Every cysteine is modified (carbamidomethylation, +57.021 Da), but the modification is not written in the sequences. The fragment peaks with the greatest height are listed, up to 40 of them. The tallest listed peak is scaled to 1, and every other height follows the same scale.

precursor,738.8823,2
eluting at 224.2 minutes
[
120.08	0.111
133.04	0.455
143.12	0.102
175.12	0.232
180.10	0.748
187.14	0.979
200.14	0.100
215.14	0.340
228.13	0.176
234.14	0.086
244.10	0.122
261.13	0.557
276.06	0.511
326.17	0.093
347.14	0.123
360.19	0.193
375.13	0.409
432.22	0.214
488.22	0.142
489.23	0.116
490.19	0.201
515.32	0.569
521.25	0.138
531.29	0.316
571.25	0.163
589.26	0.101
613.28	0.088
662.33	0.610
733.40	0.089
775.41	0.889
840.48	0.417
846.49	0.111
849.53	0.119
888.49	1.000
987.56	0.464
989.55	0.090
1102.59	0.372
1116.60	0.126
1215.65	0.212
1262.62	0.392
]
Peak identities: 175.12 y1 +R; 432.22 y3 +QE; 531.29 y4 +V; 662.33 y5 +M; 775.41 y6 +L; 888.49 y7 +I; 987.56 y8 +V; 1102.59 y9 +D; 1262.62 y10 +C; 215.14 b2 +TL; 490.19 b4 +CD; 589.26 b5 +V; 571.25 b5-H2O; 187.14 a2; 200.14 int(VQ-CO); 228.13 int(VQ); 276.06 int(CD); 375.13 int(CDV); 488.22 int(LCDV); 133.04 imm C(cam)
Proposed peptide: TLCDVILMVQER
Conf.: high
Modifications: only the fixed ones
Chemical formula: C62H109N17O20S2
Calculated monoisotopic mass: 1475.7476 Da
Precursor neutral mass: 1475.750 Da
Residues whose order the peaks leave open: T1-L2, Q10-E11

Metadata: Sample origin: Homo sapiens. Recorded for this sample: strain: K562; treatment: none (nuclear proteome); extract: nuclear extract, FASP digest; method: label-free, SAX fractionation; fraction: SAX pH 8. Protease used: trypsin. Fragment ions were generated by HCD.